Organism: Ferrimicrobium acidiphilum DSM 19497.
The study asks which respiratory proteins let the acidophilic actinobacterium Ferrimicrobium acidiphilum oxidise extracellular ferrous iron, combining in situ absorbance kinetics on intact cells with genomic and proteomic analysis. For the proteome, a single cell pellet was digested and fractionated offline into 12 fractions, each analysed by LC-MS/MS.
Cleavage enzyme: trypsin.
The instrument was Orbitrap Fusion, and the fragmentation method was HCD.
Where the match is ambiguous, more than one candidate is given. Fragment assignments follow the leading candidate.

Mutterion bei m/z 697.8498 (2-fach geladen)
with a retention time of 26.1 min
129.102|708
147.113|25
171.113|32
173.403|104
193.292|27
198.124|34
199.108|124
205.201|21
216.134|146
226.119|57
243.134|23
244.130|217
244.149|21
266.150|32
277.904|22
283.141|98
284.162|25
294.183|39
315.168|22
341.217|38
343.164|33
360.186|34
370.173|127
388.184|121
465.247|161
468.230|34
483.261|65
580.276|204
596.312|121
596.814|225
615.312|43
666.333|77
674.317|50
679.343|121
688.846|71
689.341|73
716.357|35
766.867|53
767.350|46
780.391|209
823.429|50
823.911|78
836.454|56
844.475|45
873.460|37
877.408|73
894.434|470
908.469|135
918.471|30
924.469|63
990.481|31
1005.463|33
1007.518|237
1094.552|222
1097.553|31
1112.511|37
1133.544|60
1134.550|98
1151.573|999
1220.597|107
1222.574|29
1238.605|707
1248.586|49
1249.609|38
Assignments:
147.11,y1 +K
294.18,y2 +F
465.25,y4 +GN
580.28,y5 +D
679.34,y6 +V
780.39,y7 +T
894.43,y8 +N
1007.52,y9 +L
1094.55,y10 +S
1151.57,y11 +G
1238.61,y12 +S
244.13,b2 +[+57.0215]-VS
388.18,b4 +GS
615.31,b6 +LN
716.36,b7 +T
1248.59,b12
877.41,y8-NH3
1134.55,y11-NH3
1220.60,y12-H2O
226.12,b2-H2O
283.14,b3-H2O
370.17,b4-H2O
483.26,b5-H2O
129.10,a1
216.13,a2
688.85,precursor-H2O++
689.34,precursor-NH3++
315.17,int(SLN)
Sequence: [+57.0215]-VSGSLNTVDGNFK
Conf.: 70%
Other contenders: nothing close
Neutral mass: 1393.685 Da